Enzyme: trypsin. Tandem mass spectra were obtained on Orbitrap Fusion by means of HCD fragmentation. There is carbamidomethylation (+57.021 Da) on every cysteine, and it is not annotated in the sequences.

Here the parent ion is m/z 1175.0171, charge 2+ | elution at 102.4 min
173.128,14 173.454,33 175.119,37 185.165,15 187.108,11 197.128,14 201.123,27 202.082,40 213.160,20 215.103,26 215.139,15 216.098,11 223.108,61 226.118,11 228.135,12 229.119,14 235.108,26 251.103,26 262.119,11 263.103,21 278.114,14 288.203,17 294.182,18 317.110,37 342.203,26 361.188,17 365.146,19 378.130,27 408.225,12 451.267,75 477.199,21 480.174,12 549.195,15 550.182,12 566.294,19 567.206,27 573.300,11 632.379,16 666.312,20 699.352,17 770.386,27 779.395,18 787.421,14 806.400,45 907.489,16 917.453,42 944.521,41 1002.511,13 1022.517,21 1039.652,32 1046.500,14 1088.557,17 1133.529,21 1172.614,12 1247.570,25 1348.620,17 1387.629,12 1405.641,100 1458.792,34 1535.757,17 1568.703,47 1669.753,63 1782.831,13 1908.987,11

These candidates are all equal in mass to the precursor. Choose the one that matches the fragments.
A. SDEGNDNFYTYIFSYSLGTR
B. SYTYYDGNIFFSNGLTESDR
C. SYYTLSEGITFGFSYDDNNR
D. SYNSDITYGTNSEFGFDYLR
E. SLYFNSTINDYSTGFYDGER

Which one? D, SYNSDITYGTNSEFGFDYLR. Series b and y, matched ions: 1 for A, 2 for B, 2 for C, 17 for D and 4 for E.

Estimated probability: 0.98
Peak assignments:
m/z 175.119: y1
m/z 197.128: int IT-H2O
m/z 201.123: int DI-CO
m/z 202.082: int NS
m/z 215.139: int IT
m/z 216.098: int TN
m/z 223.108: a2
m/z 229.119: int DI
m/z 235.108: int FD-CO
m/z 251.103: b2
m/z 263.103: int FD
m/z 278.114: int YN
m/z 288.203: y2
m/z 317.110: int NSD
m/z 365.146: b3
m/z 451.267: y3
m/z 480.174: int YNSD
m/z 549.195: b5-H2O
m/z 550.182: b5-NH3
m/z 566.294: y4
m/z 567.206: b5
m/z 770.386: y6
m/z 917.453: y7
m/z 1046.500: y8
m/z 1133.529: y9
m/z 1247.570: y10
m/z 1348.620: y11
m/z 1387.629: y12-H2O
m/z 1405.641: y12
m/z 1568.703: y13
m/z 1669.753: y14
m/z 1782.831: y15